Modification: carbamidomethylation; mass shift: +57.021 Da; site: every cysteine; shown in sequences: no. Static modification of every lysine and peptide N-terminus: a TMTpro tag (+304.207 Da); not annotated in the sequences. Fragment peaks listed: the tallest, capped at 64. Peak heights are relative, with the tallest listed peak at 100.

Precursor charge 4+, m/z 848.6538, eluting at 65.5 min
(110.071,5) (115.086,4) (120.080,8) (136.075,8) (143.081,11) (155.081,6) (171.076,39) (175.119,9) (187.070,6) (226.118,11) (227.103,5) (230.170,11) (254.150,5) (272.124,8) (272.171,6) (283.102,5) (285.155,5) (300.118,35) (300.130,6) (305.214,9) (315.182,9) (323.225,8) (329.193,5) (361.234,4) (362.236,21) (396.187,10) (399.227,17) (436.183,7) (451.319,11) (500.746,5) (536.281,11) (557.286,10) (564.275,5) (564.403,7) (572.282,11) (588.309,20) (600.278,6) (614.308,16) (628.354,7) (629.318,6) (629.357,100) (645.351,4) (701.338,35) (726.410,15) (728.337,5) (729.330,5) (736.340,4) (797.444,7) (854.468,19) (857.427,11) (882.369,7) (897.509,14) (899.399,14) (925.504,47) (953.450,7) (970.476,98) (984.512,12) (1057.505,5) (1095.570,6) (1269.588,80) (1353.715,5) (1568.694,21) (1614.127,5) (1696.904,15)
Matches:
1. GPP[Oxidation]GPAGAP[Oxidation]GPQGFQGNP[Oxidation]GEP[Oxidation]GEP[Oxidation]GVSGPMGPR | likely, 70%
Precursor neutral mass: 3390.586 Da
Matched peaks:
175.12 y1
272.17 y2
329.19 y3
557.29 y5
614.31 y6
701.34 y7
857.43 y9
970.48 y10
1269.59 y13
1568.69 y16
362.24 b1
629.36 b4
726.41 b5
797.44 b6
854.47 b7
925.50 b8
1095.57 b10
953.45 y10-NH3
897.51 a8
143.08 int. P[Oxidation]G-CO
155.08 int. GP
171.08 int. P[Oxidation]G
187.07 int. GE
226.12 int. PQ
300.12 int. P[Oxidation]GE
300.13 int. QGN
396.19 int. P[Oxidation]GPQ
600.28 int. P[Oxidation]GPQGF
120.08 imm(F)
305.21 cleaved tag

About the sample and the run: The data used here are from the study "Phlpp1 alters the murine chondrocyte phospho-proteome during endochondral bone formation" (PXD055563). The sample derives from Mus musculus. Cleavage enzyme: trypsin. MS instrument: Orbitrap Fusion Lumos.